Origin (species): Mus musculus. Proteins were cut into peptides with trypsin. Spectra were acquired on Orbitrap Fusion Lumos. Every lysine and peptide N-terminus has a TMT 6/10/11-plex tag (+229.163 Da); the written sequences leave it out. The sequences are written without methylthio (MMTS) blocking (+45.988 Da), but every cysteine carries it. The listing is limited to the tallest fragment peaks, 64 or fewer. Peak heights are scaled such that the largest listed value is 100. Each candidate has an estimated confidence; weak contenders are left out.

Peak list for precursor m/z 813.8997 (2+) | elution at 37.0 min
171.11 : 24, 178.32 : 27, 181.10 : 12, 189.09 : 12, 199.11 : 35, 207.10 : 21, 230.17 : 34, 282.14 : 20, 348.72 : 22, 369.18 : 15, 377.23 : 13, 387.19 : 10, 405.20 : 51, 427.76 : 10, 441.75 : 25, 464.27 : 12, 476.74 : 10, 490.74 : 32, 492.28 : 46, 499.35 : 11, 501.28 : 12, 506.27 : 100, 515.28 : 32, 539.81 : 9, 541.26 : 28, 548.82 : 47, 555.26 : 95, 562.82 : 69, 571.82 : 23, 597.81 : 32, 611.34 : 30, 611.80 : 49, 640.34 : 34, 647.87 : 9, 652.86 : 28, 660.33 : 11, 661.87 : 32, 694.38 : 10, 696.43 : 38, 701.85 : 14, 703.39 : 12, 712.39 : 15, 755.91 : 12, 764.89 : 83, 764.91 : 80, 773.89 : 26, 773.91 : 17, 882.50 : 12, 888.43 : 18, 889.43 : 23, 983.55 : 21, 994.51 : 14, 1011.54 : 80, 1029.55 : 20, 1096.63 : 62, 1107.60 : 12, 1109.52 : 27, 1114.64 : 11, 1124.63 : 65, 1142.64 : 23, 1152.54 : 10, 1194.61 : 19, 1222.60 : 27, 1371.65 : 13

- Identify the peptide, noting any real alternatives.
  {"LRQS[Phospho]GEELPTTS": 0.99}

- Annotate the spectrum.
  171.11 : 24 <int. PT-CO>, 178.32 : 27 <?>, 181.10 : 12 <int. PT-H2O>, 189.09 : 12 <y2-H2O>, 199.11 : 35 <int. PT>, 207.10 : 21 <y2>, 230.17 : 34 <tag ion>, 282.14 : 20 <?>, 348.72 : 22 <?>, 369.18 : 15 <?>, 377.23 : 13 <?>, 387.19 : 10 <y4-H2O>, 405.20 : 51 <y4>, 427.76 : 10 <?>, 441.75 : 25 <b6-H3PO4²⁺>, 464.27 : 12 <?>, 476.74 : 10 <?>, 490.74 : 32 <b6²⁺>, 492.28 : 46 <?>, 499.35 : 11 <b2>, 501.28 : 12 <?>, 506.27 : 100 <b7-H3PO4²⁺>, 515.28 : 32 <?>, 539.81 : 9 <?>, 541.26 : 28 <?>, 548.82 : 47 <?>, 555.26 : 95 <b7²⁺>, 562.82 : 69 <b8-H3PO4²⁺>, 571.82 : 23 <?>, 597.81 : 32 <?>, 611.34 : 30 <b9-H3PO4²⁺>, 611.80 : 49 <b8²⁺>, 640.34 : 34 <?>, 647.87 : 9 <?>, 652.86 : 28 <?>, 660.33 : 11 <b9²⁺>, 661.87 : 32 <b10-H3PO4²⁺>, 694.38 : 10 <?>, 696.43 : 38 <b4-H3PO4>, 701.85 : 14 <b10-H2O²⁺>, 703.39 : 12 <?>, 712.39 : 15 <b11-H3PO4²⁺>, 755.91 : 12 <?>, 764.89 : 83 <?>, 764.91 : 80 <precursor-H3PO4²⁺>, 773.89 : 26 <?>, 773.91 : 17 <?>, 882.50 : 12 <b6-H3PO4>, 888.43 : 18 <?>, 889.43 : 23 <?>, 983.55 : 21 <?>, 994.51 : 14 <?>, 1011.54 : 80 <b7-H3PO4>, 1029.55 : 20 <?>, 1096.63 : 62 <?>, 1107.60 : 12 <?>, 1109.52 : 27 <b7>, 1114.64 : 11 <?>, 1124.63 : 65 <b8-H3PO4>, 1142.64 : 23 <?>, 1152.54 : 10 <?>, 1194.61 : 19 <a8>, 1222.60 : 27 <b8>, 1371.65 : 13 <?>

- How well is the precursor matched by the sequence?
  Calculated m/z 813.9005 implies an error of -1.0 ppm.